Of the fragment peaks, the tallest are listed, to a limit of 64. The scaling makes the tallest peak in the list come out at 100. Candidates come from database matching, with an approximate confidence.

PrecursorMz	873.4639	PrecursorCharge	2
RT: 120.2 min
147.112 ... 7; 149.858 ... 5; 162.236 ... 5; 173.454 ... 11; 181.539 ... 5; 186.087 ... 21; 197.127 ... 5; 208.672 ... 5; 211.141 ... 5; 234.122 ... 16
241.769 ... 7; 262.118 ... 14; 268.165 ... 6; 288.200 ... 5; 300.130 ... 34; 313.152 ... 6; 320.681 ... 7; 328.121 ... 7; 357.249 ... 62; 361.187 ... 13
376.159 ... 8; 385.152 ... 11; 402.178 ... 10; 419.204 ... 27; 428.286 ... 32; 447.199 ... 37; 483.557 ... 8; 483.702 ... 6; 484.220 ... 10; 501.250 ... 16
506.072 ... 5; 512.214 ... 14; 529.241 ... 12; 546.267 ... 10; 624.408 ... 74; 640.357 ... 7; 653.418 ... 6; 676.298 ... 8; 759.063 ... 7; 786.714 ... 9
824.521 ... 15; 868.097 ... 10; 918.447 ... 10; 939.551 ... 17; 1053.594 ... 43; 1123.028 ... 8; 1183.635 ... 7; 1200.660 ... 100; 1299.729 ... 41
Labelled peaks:
  147.112 y1
  186.087 b2
  197.127 internal-PV
  234.122 internal-NF-CO
  262.118 internal-NF
  268.165 internal-PVA
  300.130 b3
  357.249 y3
  361.187 internal-NFV
  376.159 internal-NNF
  419.204 a4
  428.286 y4
  447.199 b4
  529.241 b5-NH3
  546.267 b5
  624.408 y6
  824.521 y8
  939.551 y9
  1053.594 y10
  1183.635 y11-NH3
  1200.660 y11
  1299.729 y12
Rank 1: ANNFVFNDSLPVAPLK (99%)
Bonds covered: 11 of 15
Source protein: ribose-phosphate diphosphokinase (prs, C0D0R2)
Residues: 21-36
Organism: [Clostridium] asparagiforme

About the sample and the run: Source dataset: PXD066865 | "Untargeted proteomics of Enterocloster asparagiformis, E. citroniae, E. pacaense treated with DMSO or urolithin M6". The sample: material: cell lysate; treatment: vehicle (DMSO); time: 4 h. Proteolysis: trypsin. These spectra were measured on Orbitrap Fusion.